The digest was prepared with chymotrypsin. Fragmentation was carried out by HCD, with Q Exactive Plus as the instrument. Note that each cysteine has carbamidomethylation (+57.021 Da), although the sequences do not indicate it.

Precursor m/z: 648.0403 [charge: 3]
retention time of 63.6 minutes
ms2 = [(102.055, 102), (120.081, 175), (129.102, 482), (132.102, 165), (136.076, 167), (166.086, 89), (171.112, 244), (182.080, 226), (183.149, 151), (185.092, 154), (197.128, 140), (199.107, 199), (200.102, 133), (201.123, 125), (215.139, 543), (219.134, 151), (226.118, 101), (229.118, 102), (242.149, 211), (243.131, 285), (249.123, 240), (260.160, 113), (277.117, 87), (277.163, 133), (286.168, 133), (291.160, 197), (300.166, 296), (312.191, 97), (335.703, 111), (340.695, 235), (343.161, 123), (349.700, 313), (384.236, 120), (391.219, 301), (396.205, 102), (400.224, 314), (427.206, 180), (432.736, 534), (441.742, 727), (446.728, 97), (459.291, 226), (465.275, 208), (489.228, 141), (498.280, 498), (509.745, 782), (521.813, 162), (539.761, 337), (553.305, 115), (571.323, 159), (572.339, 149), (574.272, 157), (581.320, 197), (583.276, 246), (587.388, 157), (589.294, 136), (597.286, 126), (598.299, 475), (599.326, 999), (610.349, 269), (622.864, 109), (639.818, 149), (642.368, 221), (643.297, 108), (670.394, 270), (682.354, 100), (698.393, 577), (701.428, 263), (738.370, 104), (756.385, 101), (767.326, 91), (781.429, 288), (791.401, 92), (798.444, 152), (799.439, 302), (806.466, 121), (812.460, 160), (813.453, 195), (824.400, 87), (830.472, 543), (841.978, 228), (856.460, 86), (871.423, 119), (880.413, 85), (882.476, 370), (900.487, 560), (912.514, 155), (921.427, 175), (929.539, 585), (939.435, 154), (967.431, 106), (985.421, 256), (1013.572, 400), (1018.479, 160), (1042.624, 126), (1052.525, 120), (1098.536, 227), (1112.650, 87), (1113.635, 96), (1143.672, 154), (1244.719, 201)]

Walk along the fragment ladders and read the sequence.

The 3+ precursor at m/z 648.0403 corresponds to a neutral mass of 1941.099 Da.

y series, C-terminal residue first, counted from water plus a proton (19.018):
y1 132.102: +113.084 = L/I
y2 260.160: +128.058 = Q
y4 459.291: +199.131 = perhaps A + K (order unknown)
y5 587.388: +128.097 = K
y6 701.428: +114.040 = N
y7 830.472: +129.044 = E
y8 929.539: +99.067 = V
y9 1042.624: +113.085 = L/I
y10 1143.672: +101.048 = T
y11 1244.719: +101.047 = T
Step from the final y ion to the whole peptide (MH+): 697.39 = residues not identified by this step

b series, read from the N-terminus, starting from a proton (1.007):
b? 384.236: +383.229 = residues not identified by this step
b? 498.280: +114.044 = N
b? 599.326: +101.046 = T
b? 698.393: +99.067 = V
b? 799.439: +101.046 = T
b? 900.487: +101.048 = T
b? 1013.572: +113.085 = L/I
b? 1112.650: +99.078 = V

Result: (383.229 Da)NTVTTLVENK(199.131 Da)QL, incomplete where a mass is shown. Leu and Ile weigh the same, so both are written L.

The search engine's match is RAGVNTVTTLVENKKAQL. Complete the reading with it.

The gap of 383.229 is RAGV, calculated 383.228.
The gap of 199.131 is KA, calculated 199.132.
Whole peptide: calculated 1941.101 Da, measured 1941.099.

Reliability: firm, 99%
Fragment assignments: imm E (102.055); y1 (132.102); int(TL-H2O) (197.128); int(AQ) (200.102); int(TV) (201.123); int(TL) (215.139); int(VE) (229.118); y2-H2O (242.149); y2-NH3 (243.131); y2 (260.160); b6-H2O^2 (291.160); b6^2 (300.166); b7-H2O^2 (340.695); int(VEN) (343.161); b7^2 (349.700); b4 (384.236); b8-H2O^2 (391.219); b8^2 (400.224); b9-H2O^2 (441.742); y4 (459.291); y8^2 (465.275); b5 (498.280); y9^2 (521.813); y10^2 (572.339); b6-H2O (581.320); y5 (587.388); b6 (599.326); y11^2 (622.864); parent-NH3^3 (642.368); a7 (670.394); b7 (698.393); y6 (701.428); b8-H2O (781.429); b8 (799.439); b15^2 (806.466); y7-H2O (812.460); y7-NH3 (813.453); y7 (830.472); b16^2 (841.978); b9-H2O (882.476); b9 (900.487); y8-NH3 (912.514); y8 (929.539); b10 (1013.572); y9 (1042.624); b11 (1112.650); y10 (1143.672); y11 (1244.719)